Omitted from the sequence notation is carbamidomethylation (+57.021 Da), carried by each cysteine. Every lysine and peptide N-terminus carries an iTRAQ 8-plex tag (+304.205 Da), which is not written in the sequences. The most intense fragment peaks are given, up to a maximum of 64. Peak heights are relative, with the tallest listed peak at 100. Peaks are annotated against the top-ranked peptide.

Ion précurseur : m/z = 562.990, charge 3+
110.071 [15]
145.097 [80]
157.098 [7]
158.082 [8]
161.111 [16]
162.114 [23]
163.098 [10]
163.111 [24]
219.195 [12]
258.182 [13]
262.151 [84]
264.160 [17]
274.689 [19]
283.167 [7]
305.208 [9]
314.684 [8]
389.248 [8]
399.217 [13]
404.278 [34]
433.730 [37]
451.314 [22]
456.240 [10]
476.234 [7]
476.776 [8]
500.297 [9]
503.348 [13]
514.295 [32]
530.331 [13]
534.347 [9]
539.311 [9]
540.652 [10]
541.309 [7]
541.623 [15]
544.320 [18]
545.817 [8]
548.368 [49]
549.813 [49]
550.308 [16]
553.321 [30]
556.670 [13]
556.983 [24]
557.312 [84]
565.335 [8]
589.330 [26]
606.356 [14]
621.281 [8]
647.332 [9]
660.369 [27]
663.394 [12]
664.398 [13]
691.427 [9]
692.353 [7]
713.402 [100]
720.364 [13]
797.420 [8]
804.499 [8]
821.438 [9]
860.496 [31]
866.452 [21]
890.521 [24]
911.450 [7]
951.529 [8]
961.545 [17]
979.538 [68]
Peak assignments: immonium H at 110.07; y2+ at 262.15; y7++ at 399.22; y8++ at 456.24; b7++ at 514.30; b8++ at 549.81; precursor-H2O+++ at 556.98; precursor-NH3+++ at 557.31; y5+ at 589.33; b9++ at 606.36; y6+ at 660.37; b4+ at 663.39; b11++ at 713.40; y7+ at 797.42; b6+ at 890.52
Rank 1: SAVTLNHAIVDSR 98%
Modifications: only the fixed ones
Molecular formula: C65[13C]7H123N22[15N]O23
Calculated monoisotopic mass: 1685.9367 Da
Share of listed intensity explained: 39%
Bond coverage: 7 of 12
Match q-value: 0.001
Order not shown by the fragments: S1-T4, V10-D11, S12-R13

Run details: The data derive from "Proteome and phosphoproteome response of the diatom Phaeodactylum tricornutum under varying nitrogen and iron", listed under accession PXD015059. The sample was obtained from Phaeodactylum tricornutum. Sample details: material: cells. The digestion used trypsin. Spectra were acquired on LTQ Orbitrap Velos.